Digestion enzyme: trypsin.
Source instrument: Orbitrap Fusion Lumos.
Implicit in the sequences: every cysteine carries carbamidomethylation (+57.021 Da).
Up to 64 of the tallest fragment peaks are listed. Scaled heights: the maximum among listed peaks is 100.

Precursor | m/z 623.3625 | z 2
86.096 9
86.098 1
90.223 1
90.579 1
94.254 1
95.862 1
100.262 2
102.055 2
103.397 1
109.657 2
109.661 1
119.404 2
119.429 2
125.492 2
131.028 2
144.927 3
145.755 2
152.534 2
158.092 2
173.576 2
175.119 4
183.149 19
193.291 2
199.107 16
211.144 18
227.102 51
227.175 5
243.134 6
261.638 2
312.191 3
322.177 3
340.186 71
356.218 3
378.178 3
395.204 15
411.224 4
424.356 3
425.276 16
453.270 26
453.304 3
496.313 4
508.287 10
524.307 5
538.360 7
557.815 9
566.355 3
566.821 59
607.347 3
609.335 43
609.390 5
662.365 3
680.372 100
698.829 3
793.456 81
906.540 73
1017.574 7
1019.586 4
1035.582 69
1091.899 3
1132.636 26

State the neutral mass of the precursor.
The neutral mass is 1244.710 Da, from (m/z − 1.00728) × 2.

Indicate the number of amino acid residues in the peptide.
Peptide length = 11 residues.

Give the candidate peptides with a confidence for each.
LPELLATLGYR (very high)

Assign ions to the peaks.
175.119 = y1, 395.204 = y3, 508.287 = y4, 609.335 = y5, 680.372 = y6, 793.456 = y7, 906.540 = y8, 1035.582 = y9, 1132.636 = y10, 566.821 = y10++, 211.144 = b2, 340.186 = b3, 453.270 = b4, 566.355 = b5, 158.092 = y1-NH3, 378.178 = y3-NH3, 662.365 = y6-H2O, 1017.574 = y9-H2O, 557.815 = y10-H2O++, 322.177 = b3-H2O, 183.149 = a2, 312.191 = a3, 425.276 = a4, 538.360 = a5, 199.107 = PE-CO internal, 227.102 = PE internal, 227.175 = LL internal, 243.134 = EL internal, 356.218 = ELL internal, 524.307 = PELLA internal, 86.096 = imm(L/I), 102.055 = imm(E)

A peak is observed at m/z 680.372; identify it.
The peak at m/z 680.372 comes from y6, that is, the last 6 residues (ATLGYR), charge 1+.

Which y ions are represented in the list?
y1, y3, y4, y5, y6, y7, y8, y9 and y10.

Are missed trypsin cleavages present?
Missed cleavages: none.